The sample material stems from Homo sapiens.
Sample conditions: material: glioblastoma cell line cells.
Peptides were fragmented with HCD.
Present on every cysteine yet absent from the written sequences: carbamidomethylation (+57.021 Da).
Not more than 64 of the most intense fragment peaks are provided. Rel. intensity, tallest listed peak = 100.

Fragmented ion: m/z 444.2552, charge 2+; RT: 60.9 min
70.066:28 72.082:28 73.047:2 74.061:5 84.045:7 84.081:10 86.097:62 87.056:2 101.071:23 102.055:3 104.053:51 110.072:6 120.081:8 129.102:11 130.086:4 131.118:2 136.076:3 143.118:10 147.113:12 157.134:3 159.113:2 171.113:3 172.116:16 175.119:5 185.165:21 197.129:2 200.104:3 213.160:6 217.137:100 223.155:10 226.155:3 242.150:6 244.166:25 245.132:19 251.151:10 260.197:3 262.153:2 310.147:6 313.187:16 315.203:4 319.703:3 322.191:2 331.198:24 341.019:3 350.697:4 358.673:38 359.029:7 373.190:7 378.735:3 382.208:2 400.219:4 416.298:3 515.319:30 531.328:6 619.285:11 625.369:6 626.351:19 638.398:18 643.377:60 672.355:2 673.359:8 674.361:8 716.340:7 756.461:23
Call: MLQAISPK
Reliability: fair, 70%
Alternatives: MLQALSPK (speculative, 25%)
Precursor neutral mass: 886.496 Da
Interpreted peaks (top candidate):
y1 147.113
y2 244.166
y3 331.198
y5 515.319
y6 643.377
y6^2 322.191
y7 756.461
y7^2 378.735
b2 245.132
b3 373.190
y1-H2O 129.102
y1-NH3 130.086
y2-H2O 226.155
y3-H2O 313.187
y6-H2O 625.369
y6-NH3 626.351
a2 217.137
int QA 200.104
int LQ 242.150
int QAIS 400.219
immonium P 70.066
immonium Q-NH3 84.045
immonium K-NH3 84.081
immonium L/I 86.097
immonium Q 101.071
immonium M 104.053